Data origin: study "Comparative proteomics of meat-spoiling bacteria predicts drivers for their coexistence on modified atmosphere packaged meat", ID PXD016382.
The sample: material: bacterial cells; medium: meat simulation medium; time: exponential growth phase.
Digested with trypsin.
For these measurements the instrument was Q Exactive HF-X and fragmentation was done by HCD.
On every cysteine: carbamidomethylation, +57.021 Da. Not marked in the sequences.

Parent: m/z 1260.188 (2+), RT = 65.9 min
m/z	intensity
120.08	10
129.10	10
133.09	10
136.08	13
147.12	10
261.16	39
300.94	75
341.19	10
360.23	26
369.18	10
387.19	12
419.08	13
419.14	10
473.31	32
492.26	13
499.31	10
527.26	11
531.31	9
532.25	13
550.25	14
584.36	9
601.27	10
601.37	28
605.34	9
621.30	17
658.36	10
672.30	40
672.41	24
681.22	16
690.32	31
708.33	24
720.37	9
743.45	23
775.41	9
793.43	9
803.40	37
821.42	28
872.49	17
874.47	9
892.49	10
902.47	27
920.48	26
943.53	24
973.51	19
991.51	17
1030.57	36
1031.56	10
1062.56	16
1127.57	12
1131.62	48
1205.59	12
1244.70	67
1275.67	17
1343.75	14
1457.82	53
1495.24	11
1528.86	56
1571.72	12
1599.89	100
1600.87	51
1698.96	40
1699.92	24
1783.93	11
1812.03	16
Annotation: y(1) +K (147.12), y(2) +N (261.16), y(3) +V (360.23), y(4) +L (473.31), y(5) +Q (601.37), y(6) +A (672.41), y(7) +A (743.45), y(8) +E (872.49), y(9) +A (943.53), y(10) +S (1030.57), y(11) +T (1131.62), y(12) +L (1244.70), y(13) +V (1343.75), y(14) +N (1457.82), y(15) +A (1528.86), y(16) +A (1599.89), y(17) +V (1698.96), y(18) +L (1812.03), b(4) (387.19), b(5) +Y (550.25), b(7) +SA (708.33), b(8) +L (821.42), b(9) +V (920.48), b(10) +A (991.51), b(11) +A (1062.56), b(13) +NV (1275.67), y(1)-H2O (129.10), y(5)-NH3 (584.36), b(4)-H2O (369.18), b(5)-H2O (532.25), b(7)-H2O (690.32), b(8)-H2O (803.40), b(9)-H2O (902.47), b(10)-H2O (973.51), a(9) (892.49), Y immonium (136.08)
Possible identities:
#1 SLGEYSALVAANVLTSAEAAQLVNK (confidence 99%)
Modified residues: none; Formula: C110H183N29O38; Organism: Brochothrix thermosphacta; Neutral mass: 2518.361 Da; Peptide ends: one end was not made by the enzyme